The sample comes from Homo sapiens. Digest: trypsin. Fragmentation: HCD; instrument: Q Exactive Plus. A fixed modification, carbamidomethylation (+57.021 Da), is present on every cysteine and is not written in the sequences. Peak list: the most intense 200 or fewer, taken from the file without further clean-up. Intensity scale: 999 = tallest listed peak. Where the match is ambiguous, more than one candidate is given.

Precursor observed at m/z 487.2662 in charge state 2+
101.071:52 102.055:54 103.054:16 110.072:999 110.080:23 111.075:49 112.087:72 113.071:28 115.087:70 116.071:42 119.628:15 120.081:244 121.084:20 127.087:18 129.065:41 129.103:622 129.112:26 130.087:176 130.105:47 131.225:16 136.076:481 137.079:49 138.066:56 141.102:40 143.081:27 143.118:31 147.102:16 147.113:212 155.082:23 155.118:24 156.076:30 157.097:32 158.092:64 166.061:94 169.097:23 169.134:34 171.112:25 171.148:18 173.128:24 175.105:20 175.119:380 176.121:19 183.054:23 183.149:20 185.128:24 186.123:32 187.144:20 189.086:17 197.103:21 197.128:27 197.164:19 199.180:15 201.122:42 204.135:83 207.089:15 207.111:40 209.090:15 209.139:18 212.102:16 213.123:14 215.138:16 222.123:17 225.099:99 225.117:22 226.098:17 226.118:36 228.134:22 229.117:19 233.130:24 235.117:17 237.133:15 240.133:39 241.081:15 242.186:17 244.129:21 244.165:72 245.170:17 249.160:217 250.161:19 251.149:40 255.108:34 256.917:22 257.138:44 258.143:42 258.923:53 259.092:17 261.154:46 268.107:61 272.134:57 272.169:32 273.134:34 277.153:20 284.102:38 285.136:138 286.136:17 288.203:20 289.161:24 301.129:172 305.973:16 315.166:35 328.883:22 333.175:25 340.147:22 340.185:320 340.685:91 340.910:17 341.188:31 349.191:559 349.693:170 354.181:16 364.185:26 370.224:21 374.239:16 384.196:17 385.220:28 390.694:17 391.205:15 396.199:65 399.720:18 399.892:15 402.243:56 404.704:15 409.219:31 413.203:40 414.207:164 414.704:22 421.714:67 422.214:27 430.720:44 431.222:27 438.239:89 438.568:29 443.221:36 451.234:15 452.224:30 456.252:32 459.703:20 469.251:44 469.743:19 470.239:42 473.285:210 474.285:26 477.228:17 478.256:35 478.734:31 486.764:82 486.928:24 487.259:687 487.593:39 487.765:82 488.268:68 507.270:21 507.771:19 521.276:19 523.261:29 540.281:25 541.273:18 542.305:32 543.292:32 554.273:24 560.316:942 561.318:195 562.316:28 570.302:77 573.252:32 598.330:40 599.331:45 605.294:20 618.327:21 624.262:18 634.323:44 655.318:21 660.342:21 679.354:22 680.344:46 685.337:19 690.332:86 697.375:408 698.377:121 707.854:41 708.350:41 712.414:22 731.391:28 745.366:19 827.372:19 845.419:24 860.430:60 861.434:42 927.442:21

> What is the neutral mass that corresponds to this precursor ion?
Take the m/z, subtract 1.00728, multiply what remains by 2, and you get 972.518 Da.

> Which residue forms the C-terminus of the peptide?
R, arginine.

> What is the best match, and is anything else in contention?
LYHSALNR
Estimated confidence: 99%

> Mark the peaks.
- H immonium, 110.072
- H immonium isotope, 111.075
- R-NH3 immonium, 112.087
- R immonium, 129.112
- Y immonium, 136.076
- Y immonium isotope, 137.079
- y(1)-NH3, 158.092
- y(1), 175.119
- y(1) isotope, 176.121
- int(AL), 185.128
- int(HS-CO), 197.103
- int(HS-H2O), 207.089
- int(HS), 225.099
- int(LN), 228.134
- a(2), 249.160
- a(2) isotope, 250.161
- y(2)-NH3, 272.134
- int(YH-CO), 273.134
- b(2), 277.153
- y(2), 289.161
- int(YH), 301.129
- y(6)-H2O^2+, 340.185
- y(6)-H2O^2+ isotope, 340.685
- y(6)-H2O^2+ 2nd isotope, 341.188
- y(6)^2+, 349.191
- y(6)^2+ isotope, 349.693
- y(3)-NH3, 385.220
- b(7)-H2O^2+, 391.205
- b(3)-H2O, 396.199
- y(3), 402.243
- int(HSAL), 409.219
- b(3), 414.207
- y(7)-H2O^2+, 421.714
- y(7)-H2O^2+ isotope, 422.214
- y(7)^2+, 430.720
- y(7)^2+ isotope, 431.222
- y(4)-NH3, 456.252
- y(4), 473.285
- y(4) isotope, 474.285
- precursor-H2O^2+, 478.256
- y(5)-H2O, 542.305
- y(5)-NH3, 543.292
- b(5)-H2O, 554.273
- y(5), 560.316
- y(5) isotope, 561.318
- y(6)-H2O, 679.354
- y(6)-NH3, 680.344
- y(6), 697.375
- y(6) isotope, 698.377
- y(7), 860.430
- y(7) isotope, 861.434